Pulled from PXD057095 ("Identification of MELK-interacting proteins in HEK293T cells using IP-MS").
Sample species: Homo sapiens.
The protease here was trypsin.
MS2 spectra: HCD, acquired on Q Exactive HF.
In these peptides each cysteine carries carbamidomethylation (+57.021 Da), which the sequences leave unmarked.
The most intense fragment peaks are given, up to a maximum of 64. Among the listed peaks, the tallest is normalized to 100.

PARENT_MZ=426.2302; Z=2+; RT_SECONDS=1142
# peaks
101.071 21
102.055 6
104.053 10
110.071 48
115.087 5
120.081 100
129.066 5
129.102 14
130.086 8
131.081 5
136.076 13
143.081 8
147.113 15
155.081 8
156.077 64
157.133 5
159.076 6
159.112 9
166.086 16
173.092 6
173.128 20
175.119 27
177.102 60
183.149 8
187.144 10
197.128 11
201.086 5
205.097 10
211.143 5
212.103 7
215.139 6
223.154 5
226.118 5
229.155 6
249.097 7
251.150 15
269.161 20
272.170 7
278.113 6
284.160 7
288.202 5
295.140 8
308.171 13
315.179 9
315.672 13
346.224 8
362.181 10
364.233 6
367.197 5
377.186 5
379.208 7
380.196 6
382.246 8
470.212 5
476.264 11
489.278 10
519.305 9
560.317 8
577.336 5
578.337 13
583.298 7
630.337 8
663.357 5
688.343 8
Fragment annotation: {"156.08": "y1 +H", "269.16": "y2 +L", "382.25": "y3 +L", "519.31": "y4 +H", "205.10": "b2 +GF", "470.21": "b4 +QH", "583.30": "b5 +L", "251.15": "y2-18", "364.23": "y3-18", "630.34": "y5-17", "315.67": "y5-17^2", "177.10": "a2", "379.21": "internal QHL", "101.07": "imm Q", "110.07": "imm H", "120.08": "imm F"}
ID: GFQHLLH
Estimated probability: 95%
Modified residues: none
Elemental formula: C40H58N12O9
Calculated mass: 850.4450 Da
Precursor mass error: +1.0 ppm
Share of listed intensity explained: 50%
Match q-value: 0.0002
Measured neutral mass: 850.446 Da